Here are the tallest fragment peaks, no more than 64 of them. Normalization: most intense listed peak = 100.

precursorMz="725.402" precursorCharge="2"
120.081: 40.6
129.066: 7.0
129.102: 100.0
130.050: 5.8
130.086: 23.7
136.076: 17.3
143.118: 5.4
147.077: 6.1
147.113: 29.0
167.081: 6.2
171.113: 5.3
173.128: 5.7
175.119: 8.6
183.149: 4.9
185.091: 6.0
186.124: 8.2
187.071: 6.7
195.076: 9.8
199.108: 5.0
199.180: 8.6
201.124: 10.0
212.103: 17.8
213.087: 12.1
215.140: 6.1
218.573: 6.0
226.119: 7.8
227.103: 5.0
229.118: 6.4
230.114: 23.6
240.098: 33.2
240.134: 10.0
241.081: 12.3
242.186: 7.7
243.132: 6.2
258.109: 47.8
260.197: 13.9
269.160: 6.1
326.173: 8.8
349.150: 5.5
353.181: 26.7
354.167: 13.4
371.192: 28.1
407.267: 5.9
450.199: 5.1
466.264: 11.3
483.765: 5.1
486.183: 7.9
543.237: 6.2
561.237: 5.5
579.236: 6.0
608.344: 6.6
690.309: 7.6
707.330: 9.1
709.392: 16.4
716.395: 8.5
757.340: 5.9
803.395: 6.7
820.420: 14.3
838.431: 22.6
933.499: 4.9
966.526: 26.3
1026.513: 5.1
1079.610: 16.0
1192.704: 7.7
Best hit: QEIIKETSNFIK, confident
Calculated mass: 1448.7875 Da
Bond coverage: 9 of 11
Neutral mass: 1448.789 Da
Peptide ends: one end was not made by the enzyme
Residues whose order the peaks leave open: Q1-E2, S8-N9
Annotation: 147.113 y1, 260.197 y2, 407.267 y3, 608.344 y5, 709.392 y6, 838.431 y7, 966.526 y8, 483.765 y8++, 1079.610 y9, 1192.704 y10, 258.109 b2, 371.192 b3, 129.102 y1-H2O, 130.086 y1-NH3, 242.186 y2-H2O, 820.420 y7-H2O, 240.098 b2-H2O, 241.081 b2-NH3, 353.181 b3-H2O, 354.167 b3-NH3, 466.264 b4-H2O, 1026.513 b9-NH3, 230.114 a2, 716.395 p-H2O++, 215.140 int(EI-CO), 243.132 int(EI), 349.150 int(SNF), 450.199 int(TSNF), 120.081 imm. F

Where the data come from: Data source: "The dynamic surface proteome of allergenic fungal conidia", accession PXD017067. Sample conditions: organism: Alternaria alternata; material: resting conidia. Digestion protease: trypsin. Data acquired on Q Exactive.